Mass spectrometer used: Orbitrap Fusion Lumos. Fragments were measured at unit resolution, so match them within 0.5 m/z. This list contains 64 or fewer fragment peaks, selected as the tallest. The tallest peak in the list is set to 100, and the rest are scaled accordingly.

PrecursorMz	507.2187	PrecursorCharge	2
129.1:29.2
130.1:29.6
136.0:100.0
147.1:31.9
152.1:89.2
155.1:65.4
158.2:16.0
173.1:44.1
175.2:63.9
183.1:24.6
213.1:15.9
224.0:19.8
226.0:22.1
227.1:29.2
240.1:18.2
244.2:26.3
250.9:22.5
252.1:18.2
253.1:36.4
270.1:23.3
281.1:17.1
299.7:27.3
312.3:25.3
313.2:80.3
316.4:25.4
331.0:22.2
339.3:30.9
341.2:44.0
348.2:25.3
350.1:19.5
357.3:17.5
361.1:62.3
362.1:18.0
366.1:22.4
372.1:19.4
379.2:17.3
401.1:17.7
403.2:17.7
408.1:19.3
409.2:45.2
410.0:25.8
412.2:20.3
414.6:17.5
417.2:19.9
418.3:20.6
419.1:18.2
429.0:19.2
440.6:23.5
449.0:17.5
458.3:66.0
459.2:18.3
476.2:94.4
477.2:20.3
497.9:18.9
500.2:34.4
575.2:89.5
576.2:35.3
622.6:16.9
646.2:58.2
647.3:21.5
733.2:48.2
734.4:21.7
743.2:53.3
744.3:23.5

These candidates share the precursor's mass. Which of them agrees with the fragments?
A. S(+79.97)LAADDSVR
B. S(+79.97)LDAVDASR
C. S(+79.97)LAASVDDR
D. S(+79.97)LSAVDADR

D, which is S(+79.97)LSAVDADR. The matched b and y ions number 5 for A, 3 for B, 4 for C and 7 for D.

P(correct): 99%
Peaks accounted for: 175.2 is y1; 183.1 is b2-H3PO4; 253.1 is a2; 270.1 is b3-H3PO4; 281.1 is b2; 350.1 is b3-H2O; 361.1 is y3; 362.1 is y3 M+1; 458.3 is precursor-H3PO4²⁺; 476.2 is y4; 477.2 is y4 M+1; 575.2 is y5; 576.2 is y5 M+1; 646.2 is y6; 647.3 is y6 M+1; 733.2 is y7; 734.4 is y7 M+1